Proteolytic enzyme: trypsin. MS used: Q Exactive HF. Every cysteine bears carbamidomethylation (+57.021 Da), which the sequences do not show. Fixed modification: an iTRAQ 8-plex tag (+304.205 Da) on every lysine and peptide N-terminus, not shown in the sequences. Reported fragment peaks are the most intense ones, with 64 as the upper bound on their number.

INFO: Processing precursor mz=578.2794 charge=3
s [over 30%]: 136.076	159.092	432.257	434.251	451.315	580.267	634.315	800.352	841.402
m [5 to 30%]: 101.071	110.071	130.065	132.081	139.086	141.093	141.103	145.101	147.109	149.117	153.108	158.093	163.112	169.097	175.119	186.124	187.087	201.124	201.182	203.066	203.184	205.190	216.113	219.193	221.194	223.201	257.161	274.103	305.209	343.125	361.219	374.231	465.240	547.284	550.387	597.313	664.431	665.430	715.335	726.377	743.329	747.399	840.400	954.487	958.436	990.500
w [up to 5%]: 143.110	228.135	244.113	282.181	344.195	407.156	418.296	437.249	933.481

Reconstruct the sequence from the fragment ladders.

The precursor appears at m/z 578.2794 with charge 3+; its neutral mass is 1731.816 Da.

In the y series, reading runs from the C-terminus and begins at water plus a proton (19.018):
y1 175.119: +156.101 = R
y3 361.219: +186.100 = a gap consistent with S + V
y4 432.257: +71.038 = A
y5 547.284: +115.027 = D
y6 634.315: +87.031 = S
y7 747.399: +113.084 = L/I
y8 933.481: +186.082 = W
y9 990.500: +57.019 = G
Remainder from the last y ion to MH+: 742.32 = an open gap

b series, reading in from the N-terminus, initial value a proton (1.007):
b1 465.240: +464.233 = C(+57.02) with the terminal +304.21
b2 580.267: +115.027 = D
b3 743.329: +163.062 = Y
b4 800.352: +57.023 = G

Reading, N- to C-terminus: CDYGWLSDA<gap 186.100>R (unresolved stretches are given as masses). Read L as L or I.

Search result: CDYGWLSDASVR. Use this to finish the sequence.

SV weighs 186.100, for the gap of 186.100.
Whole peptide: calculated 1731.819 Da, measured 1731.816.

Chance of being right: 99%
What each peak is:
- y(1) +R, 175.119
- y(3) +SV, 361.219
- y(4) +A, 432.257
- y(5) +D, 547.284
- y(6) +S, 634.315
- y(7) +L, 747.399
- y(8) +W, 933.481
- y(9) +G, 990.500
- b(1) +C, 465.240
- b(2) +D, 580.267
- b(3) +Y, 743.329
- b(4) +G, 800.352
- y(1)-NH3, 158.093
- y(2)-NH3, 257.161
- y(3)-NH3, 344.195
- a(1), 437.249
- a(3), 715.335
- internal LS, 201.124
- internal SD, 203.066
- internal SDA, 274.103
- imm(Y), 136.076
- imm(W), 159.092